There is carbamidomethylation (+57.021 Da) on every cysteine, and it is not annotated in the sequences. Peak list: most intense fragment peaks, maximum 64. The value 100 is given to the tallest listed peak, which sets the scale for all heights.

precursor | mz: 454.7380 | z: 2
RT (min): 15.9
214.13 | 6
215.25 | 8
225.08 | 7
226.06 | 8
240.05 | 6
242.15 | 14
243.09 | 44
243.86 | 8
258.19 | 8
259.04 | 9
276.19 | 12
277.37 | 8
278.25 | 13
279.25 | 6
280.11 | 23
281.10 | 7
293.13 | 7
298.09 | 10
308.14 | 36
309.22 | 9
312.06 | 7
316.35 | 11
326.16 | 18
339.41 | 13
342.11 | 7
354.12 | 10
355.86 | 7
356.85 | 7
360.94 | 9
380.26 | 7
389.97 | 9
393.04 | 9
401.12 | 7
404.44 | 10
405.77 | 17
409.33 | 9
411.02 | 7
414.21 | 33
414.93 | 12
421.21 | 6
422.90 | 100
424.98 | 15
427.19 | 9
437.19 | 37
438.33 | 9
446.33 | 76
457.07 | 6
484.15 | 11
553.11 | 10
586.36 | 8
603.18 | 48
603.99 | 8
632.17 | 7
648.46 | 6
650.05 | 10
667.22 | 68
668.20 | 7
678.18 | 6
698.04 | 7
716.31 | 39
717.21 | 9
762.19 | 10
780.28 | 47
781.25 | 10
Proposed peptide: KINQM[Oxidation]MK [80%] or KINQMM[Oxidation]K [20%]
The fragments leave the site open.
Protein: UPF0154 protein YneF (yneF, P45708); Position in protein: 59-65; Protein's organism: Bacillus subtilis; Neutral mass: 907.461 Da
Annotated peaks, assuming the first: y2 at 278.25; y3 at 424.98; y4 at 553.11; y5 at 667.22; y6 at 780.28; b2 at 242.15; b4 at 484.15; b6 at 762.19; b2-NH3 at 225.08; a2 at 214.13; y5 isotope at 668.20; y6 isotope at 781.25

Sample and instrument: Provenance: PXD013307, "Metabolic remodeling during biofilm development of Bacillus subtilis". Species: Bacillus subtilis subsp. subtilis NCIB 3610 = ATCC 6051 = DSM 10. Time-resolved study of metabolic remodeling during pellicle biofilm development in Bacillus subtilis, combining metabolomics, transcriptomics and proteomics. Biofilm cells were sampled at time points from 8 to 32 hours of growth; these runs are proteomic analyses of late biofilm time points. Sample details: strain: NCIB 3610; material: pellicle biofilm cells; time: 28 h. Enzyme: trypsin. Frag. method: HCD. Fragments were measured at unit resolution, so match them within 0.5 m/z.